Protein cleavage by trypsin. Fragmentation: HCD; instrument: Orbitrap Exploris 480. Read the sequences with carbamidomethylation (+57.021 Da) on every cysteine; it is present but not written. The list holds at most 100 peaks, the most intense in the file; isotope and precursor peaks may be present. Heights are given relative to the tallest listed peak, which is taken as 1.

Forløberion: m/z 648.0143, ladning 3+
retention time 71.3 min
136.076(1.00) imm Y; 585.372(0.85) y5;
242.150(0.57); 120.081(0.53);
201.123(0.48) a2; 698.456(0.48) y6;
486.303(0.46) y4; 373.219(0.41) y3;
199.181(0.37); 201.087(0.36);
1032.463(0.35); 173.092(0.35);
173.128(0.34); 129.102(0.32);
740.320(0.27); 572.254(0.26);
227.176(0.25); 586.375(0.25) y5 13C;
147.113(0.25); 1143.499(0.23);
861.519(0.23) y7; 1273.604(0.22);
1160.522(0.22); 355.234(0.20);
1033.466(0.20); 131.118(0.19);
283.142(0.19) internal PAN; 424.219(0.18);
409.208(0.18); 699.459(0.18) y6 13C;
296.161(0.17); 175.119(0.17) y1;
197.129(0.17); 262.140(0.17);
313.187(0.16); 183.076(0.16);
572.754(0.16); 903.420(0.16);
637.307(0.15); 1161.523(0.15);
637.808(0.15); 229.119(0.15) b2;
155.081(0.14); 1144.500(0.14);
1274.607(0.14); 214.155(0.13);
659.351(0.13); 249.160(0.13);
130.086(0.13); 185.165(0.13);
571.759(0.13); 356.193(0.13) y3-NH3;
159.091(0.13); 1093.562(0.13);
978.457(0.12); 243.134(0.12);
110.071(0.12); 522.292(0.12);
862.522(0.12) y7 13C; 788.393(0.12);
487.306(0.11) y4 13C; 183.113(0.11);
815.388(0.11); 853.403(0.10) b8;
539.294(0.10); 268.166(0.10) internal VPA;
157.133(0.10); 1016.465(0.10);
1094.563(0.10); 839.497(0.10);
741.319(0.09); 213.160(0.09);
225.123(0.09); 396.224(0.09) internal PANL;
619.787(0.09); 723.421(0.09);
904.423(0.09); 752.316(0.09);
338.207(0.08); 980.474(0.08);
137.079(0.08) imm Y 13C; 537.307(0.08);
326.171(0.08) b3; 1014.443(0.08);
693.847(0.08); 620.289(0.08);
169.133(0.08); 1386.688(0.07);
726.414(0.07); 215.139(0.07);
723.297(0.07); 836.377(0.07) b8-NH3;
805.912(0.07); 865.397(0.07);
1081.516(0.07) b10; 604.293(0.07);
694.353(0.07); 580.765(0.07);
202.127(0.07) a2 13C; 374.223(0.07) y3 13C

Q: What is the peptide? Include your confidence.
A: EVPANLNDDLYIVLPTR (0.99)
Apparently also in the isolation window: EALQLLLQEDEHLFDK/3 at m/z 647.67, with 147.11 [y1]; 201.09 [b2]; 262.14 [y2]; 409.21 [y3]; 522.29 [y4]; 659.35 [y5]; 788.39 [y6]; 903.42 [y7]; 1032.46 [y8]; 1160.52 [y9]; 1273.60 [y10]; 1386.69 [y11]